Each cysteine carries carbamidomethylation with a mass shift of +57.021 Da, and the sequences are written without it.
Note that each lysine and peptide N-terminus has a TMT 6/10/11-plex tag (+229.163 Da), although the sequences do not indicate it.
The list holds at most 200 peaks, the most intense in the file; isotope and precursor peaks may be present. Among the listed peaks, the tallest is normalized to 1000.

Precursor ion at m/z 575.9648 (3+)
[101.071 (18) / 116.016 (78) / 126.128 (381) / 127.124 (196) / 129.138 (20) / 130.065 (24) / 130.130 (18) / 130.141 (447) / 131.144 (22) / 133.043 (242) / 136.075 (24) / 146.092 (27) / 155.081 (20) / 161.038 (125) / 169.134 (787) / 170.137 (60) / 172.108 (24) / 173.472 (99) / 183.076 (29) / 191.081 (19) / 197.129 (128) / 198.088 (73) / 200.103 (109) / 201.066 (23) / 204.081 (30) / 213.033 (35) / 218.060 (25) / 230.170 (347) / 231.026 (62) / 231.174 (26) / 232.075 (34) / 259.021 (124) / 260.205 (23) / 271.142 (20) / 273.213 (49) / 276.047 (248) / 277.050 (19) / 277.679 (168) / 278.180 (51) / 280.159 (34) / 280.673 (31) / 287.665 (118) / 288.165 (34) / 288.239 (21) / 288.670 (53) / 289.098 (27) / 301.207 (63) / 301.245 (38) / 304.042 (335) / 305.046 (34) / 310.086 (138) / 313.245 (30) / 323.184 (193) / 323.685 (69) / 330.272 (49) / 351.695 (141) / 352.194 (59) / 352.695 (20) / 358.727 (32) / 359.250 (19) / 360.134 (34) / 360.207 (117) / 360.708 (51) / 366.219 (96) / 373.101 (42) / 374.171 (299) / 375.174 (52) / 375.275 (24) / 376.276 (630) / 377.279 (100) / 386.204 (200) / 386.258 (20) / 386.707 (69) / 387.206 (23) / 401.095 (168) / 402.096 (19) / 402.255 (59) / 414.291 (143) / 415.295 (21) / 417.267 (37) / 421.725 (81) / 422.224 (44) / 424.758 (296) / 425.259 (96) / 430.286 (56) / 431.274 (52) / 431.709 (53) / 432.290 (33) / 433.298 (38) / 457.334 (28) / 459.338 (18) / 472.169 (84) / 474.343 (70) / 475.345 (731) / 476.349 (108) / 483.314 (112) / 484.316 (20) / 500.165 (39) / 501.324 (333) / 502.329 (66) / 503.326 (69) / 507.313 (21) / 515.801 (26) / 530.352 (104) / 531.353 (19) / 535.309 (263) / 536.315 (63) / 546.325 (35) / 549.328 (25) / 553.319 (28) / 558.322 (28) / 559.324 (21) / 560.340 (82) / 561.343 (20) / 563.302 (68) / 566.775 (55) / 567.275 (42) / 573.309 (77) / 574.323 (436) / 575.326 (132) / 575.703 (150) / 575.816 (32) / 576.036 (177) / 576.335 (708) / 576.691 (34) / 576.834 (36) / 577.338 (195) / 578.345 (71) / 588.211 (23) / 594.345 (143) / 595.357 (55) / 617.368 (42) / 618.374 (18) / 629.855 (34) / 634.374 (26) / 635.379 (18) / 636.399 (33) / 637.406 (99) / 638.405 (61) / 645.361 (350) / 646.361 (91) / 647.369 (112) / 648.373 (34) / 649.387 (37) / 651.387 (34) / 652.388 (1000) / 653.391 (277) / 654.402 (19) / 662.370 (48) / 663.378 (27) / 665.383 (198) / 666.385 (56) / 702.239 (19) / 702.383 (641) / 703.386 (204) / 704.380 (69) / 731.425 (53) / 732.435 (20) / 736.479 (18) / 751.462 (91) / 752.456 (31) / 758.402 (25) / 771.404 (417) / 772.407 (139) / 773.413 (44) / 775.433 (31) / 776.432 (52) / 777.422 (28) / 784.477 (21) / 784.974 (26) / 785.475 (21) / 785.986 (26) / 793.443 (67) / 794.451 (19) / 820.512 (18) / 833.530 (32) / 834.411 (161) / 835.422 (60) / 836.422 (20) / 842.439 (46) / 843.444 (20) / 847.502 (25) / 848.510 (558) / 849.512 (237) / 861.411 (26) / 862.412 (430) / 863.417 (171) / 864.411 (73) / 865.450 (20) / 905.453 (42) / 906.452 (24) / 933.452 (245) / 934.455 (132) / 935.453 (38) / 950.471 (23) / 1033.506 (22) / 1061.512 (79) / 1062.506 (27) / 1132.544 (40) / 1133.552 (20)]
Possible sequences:
1. ALCAGCAQAW[+31.9898]K, 90%
Calculated monoisotopic mass: 1724.8744 Da
Error: -1.1 ppm
Matched intensity: 37%
Bond coverage: 10 of 10
From protein: Flagellar associated protein (CHLRE_12g544450v5, A0A2K3D6N5)
Organism: Chlamydomonas reinhardtii
Precursor neutral mass: 1724.873 Da
Interpreted peaks:
Q immonium 101.071
reporter ion 126.128
reporter ion 127.124
reporter ion 129.138
reporter ion 130.130
reporter ion 130.141
reporter ion 131.144
C(cam) immonium 133.043
whole tag 230.170
whole tag iso1 231.174
internal AQA 271.142
a1 273.213
internal CAG 289.098
b1 301.207
y1-NH3 359.250
internal CAQ 360.134
y1 376.276
y1 iso1 377.279
b2 414.291
b2 iso1 415.295
a3 546.325
b3 574.323
b3 iso1 575.326
y2-H2O 576.335
y2-H2O iso1 577.338
y2-H2O iso2 578.345
y2 594.345
a4 617.368
a4 iso1 618.374
b4 645.361
b4 iso1 646.361
y3-H2O 647.369
y3-H2O iso1 648.373
y3 665.383
y3 iso1 666.385
b5 702.383
b5 iso1 703.386
y4-H2O 775.433
y4 793.443
y4 iso1 794.451
b6 862.412
b6 iso1 863.417
a7 905.453
a7 iso1 906.452
b7 933.452
b7 iso1 934.455
b7 iso2 935.453
b8 1061.512
b8 iso1 1062.506
b9 1132.544
b9 iso1 1133.552

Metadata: Species: Chlamydomonas reinhardtii. Conditions of this sample: material: extracellular vesicles from culture medium. The digest was prepared with trypsin. Data were collected with HCD fragmentation on Orbitrap Fusion.